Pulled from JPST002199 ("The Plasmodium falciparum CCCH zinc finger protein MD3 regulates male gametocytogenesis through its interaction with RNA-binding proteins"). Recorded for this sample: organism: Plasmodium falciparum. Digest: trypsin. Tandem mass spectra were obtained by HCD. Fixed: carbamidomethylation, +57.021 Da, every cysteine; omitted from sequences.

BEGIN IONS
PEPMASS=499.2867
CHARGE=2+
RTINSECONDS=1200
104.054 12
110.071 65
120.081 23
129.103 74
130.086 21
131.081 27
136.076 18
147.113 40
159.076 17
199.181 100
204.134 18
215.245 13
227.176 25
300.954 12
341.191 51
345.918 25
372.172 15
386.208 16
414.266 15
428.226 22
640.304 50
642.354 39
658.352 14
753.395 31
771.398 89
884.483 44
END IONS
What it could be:
* ILETLSHGK (very high, 99%)
Modified residues: none; Cleavages seen: 7 of 8; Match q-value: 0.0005; Residues the ladder does not order: T4-L5
Assigned peaks: [(147.113, "y1 +K"), (204.134, "y2 +G"), (341.191, "y3 +H"), (428.226, "y4 +S"), (642.354, "y6 +TL"), (771.398, "y7 +E"), (386.208, "y7^2+"), (884.483, "y8 +L"), (227.176, "b2 +IL"), (129.103, "y1-H2O"), (130.086, "y1-NH3"), (753.395, "y7-H2O"), (199.181, "a2"), (110.071, "imm(H)")]